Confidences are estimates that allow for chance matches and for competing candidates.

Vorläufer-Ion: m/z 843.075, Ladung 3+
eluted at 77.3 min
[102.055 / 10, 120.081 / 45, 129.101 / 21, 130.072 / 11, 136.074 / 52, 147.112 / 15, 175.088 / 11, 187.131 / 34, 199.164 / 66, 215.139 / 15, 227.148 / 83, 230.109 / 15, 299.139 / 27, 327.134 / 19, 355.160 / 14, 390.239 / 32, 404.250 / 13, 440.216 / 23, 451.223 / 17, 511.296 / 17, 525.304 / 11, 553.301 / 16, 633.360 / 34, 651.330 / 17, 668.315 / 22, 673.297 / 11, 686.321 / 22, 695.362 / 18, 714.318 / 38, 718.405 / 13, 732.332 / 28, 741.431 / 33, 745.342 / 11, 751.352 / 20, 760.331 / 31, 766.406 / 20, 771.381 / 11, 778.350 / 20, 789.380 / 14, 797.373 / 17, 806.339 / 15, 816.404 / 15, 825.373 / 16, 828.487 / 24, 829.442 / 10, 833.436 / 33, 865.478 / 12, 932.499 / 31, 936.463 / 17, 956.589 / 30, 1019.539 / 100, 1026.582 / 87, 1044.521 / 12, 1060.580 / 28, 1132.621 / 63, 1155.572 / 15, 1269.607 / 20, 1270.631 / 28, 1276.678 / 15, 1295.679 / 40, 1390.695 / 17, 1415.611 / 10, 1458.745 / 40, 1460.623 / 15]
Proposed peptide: [Gln->pyro-Glu]-QLPEVTEGFASDDEPTSPAELLAK 90%
Elemental formula: C111H171N25O42
Calculated monoisotopic mass: 2526.2013 Da
Matched intensity: 16%
Bonds covered: 6 of 23
Measured neutral mass: 2526.203 Da
Residues the ladder does not order: Q1-E4, V5-T6, E7-D12, D13-E14, P15-T16, S17-A23
Interpreted peaks: imm(E) 102.055, imm(F) 120.081, y1-18 129.101, y1 147.112, b4 451.223, b6 651.330, y8 828.487, y10 1026.582, y12 1270.631

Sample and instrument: Protease: trypsin.